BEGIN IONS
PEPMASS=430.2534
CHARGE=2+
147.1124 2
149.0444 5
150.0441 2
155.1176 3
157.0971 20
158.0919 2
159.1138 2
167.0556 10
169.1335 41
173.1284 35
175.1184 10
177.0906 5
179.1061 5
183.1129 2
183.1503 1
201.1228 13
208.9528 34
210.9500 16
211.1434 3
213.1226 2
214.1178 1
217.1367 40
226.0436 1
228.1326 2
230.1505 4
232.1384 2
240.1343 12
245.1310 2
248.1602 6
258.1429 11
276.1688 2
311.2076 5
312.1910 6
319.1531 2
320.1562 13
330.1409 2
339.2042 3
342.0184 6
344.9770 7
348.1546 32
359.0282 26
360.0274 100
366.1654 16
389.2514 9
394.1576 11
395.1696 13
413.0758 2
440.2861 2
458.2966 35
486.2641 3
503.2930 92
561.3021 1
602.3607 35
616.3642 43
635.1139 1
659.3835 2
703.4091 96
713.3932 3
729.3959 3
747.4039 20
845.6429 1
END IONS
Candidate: GVTVNLTR
Match probability: 99%
PTMs: none | Molecular formula: C36H66N12O12 | Calculated monoisotopic mass: 858.4923 Da | Share of listed intensity explained: 34% | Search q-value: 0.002 | From protein: AMPK1_CBM domain-containing protein (CELE_F46H5.7, H2L049) | Location: 535-542 | Order taken from the database: G1-V2
Identified fragments:
- y_1, 175.1184
- y_2, 276.1688
- y_3, 389.2514
- y_4, 503.2930
- y_5, 602.3607
- y_6, 703.4091
- b_2, 157.0971
- b_3, 258.1429
- y_1-NH3, 158.0919
- y_4-NH3, 486.2641
- b_3-H2O, 240.1343
- b_4-H2O, 339.2042
- a_3, 230.1505

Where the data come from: The material is from Caenorhabditis elegans. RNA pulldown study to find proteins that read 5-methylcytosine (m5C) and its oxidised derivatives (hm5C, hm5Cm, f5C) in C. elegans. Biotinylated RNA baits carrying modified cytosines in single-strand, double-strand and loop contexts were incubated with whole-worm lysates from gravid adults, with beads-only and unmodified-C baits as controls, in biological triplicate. The sample: material: whole worm lysate, RNA bait pulldown; time: gravid adult; medium: NGM plates with E. coli HB101. Proteins were cut into peptides with trypsin. What were the spectra measured on? Q Exactive. Fragments with a clear isotope pattern were recalculated as singly charged ions.